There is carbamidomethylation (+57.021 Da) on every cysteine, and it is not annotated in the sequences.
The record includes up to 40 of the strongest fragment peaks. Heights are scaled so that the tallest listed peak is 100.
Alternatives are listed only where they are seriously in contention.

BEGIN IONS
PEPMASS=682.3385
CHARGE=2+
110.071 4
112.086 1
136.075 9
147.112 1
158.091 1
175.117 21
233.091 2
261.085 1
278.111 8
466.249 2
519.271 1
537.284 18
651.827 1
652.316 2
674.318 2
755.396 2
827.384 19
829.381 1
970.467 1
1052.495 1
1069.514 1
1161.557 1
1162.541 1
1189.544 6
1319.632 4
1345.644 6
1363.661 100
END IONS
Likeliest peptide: YNVTVIDAPGHR with a sodium ion in place of a proton (+21.982 Da); the site is not settled, probability 40%; something else, probability 60%
Assigned peaks: 1363.661: precursor, 175.117: y1, 827.384: b7, 537.284: y5, 136.075: imm(Y), 278.111: b2, 1189.544: b11, 110.071: imm(H), 466.249: y4, 1052.495: b10, 1161.557: a11, 112.086: imm(R-NH3), 261.085: b2-NH3, 970.467: y9-NH3, 158.091: y1-NH3

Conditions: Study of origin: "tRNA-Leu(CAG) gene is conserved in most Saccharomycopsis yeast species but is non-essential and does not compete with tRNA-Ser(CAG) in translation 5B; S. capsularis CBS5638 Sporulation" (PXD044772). The biological source of the sample is Saccharomycopsis capsularis. The study asks whether the conserved tRNA-Leu(CAG) gene in Saccharomycopsis yeasts causes CUG codons to be read as leucine as well as serine, especially during meiosis and sporulation. This dataset holds label-free proteomics of sporulating Saccharomycopsis capsularis CBS5638 cultures, processed either as column-fractionated peptides or as whole cell lysates. The aim is to detect which amino acid is found at CUG codon sites. Proteins were proteolysed with trypsin. The experiment used Q Exactive as its mass spectrometer. Where isotope peaks gave a fragment's charge, it was converted to its singly charged m/z.